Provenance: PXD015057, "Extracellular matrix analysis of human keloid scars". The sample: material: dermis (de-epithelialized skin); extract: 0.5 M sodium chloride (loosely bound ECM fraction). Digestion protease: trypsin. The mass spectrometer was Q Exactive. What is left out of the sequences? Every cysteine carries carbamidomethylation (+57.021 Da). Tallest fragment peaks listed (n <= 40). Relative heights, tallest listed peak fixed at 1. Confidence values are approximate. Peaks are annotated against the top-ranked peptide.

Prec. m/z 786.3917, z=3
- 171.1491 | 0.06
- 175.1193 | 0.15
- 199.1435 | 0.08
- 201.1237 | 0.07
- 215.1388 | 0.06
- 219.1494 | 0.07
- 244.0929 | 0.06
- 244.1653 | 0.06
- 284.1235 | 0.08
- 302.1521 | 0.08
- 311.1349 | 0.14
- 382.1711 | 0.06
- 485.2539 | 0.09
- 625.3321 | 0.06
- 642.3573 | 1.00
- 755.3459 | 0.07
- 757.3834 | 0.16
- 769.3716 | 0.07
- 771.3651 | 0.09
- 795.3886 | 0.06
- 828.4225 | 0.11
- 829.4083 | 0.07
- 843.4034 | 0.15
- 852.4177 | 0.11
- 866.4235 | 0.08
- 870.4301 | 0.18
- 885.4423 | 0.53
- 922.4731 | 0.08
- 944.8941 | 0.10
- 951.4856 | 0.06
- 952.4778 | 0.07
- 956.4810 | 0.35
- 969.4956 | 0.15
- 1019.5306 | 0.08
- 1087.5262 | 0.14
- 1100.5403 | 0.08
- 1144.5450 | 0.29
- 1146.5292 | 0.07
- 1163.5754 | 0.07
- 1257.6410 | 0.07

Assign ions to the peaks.
175.1193 is y1+ +R | 642.3573 is y5+ | 757.3834 is y6+ +D | 828.4225 is y7+ +A | 885.4423 is y8+ +G | 956.4810 is y9+ +A | 1087.5262 is y10+ +M | 1144.5450 is y11+ +G | 1257.6410 is y12+ +L | 771.3651 is b8+ | 870.4301 is b9+ +V | 969.4956 is b10+ +V | 1100.5403 is b11+ +M | 625.3321 is y5-NH3+ | 311.1349 is b3-H2O+ | 382.1711 is b4-H2O+ | 852.4177 is b9-H2O+ | 951.4856 is b10-H2O+ | 952.4778 is b10-NH3+ | 171.1491 is internal-VV-CO | 199.1435 is internal-VV | 244.0929 is internal-GAD | 284.1235 is internal-ADP | 302.1521 is internal-MLG

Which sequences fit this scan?
EAQASGLNVVMLGMAGADPEQLR
ID confidence: 99%

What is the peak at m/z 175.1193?
The ion at m/z 175.1193 is y1+, corresponding to the last residue (R), charge 1+.

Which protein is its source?
Collagen alpha-1(VII) chain (COL7A1, Q02388), residues 1179 to 1201.